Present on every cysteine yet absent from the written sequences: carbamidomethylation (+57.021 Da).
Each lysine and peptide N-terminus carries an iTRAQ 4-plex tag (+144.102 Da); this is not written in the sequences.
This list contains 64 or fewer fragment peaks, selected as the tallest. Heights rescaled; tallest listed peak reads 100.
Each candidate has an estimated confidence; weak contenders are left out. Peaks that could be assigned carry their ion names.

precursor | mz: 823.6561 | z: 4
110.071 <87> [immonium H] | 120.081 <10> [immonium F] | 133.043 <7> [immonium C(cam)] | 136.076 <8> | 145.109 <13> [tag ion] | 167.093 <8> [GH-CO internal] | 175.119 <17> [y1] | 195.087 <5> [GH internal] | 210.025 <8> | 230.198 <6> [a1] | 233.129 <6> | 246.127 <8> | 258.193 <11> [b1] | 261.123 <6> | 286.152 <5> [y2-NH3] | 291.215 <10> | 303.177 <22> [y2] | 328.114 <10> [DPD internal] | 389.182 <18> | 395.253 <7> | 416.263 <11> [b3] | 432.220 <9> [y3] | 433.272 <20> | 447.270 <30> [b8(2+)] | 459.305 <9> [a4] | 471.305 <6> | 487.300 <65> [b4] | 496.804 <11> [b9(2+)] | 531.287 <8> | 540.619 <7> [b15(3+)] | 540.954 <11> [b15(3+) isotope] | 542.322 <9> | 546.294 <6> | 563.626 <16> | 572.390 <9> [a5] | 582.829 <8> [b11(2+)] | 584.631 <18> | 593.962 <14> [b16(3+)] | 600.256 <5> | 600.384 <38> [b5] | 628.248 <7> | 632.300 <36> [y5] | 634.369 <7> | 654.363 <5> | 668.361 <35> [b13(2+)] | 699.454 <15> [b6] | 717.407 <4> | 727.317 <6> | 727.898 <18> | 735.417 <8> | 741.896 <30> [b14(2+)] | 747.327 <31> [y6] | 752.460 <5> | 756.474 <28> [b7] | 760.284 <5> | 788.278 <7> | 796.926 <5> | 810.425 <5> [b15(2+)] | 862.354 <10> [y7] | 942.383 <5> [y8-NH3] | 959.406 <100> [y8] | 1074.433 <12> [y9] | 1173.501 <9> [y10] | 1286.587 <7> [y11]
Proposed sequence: LTGAIVGHVGDGNFHCILLVDPDDAEEQR
ID confidence: 99%
Modified residues: only the fixed ones
Formula: C139[13C]3H223N40[15N]O47S
Error: -4.8 ppm
Bonds covered: 23 of 28
From protein: Probable D-lactate dehydrogenase, mitochondrial (Ldhd, Q7TNG8)
Taxon: Mus musculus
Precursor neutral mass: 3290.595 Da

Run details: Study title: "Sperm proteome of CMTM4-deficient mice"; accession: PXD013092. The specimen is from Mus musculus. Experimental condition: material: sperm; itraq mix: Cmtm4 knockout and wild type. Protease: trypsin. Which instrument? Q Exactive.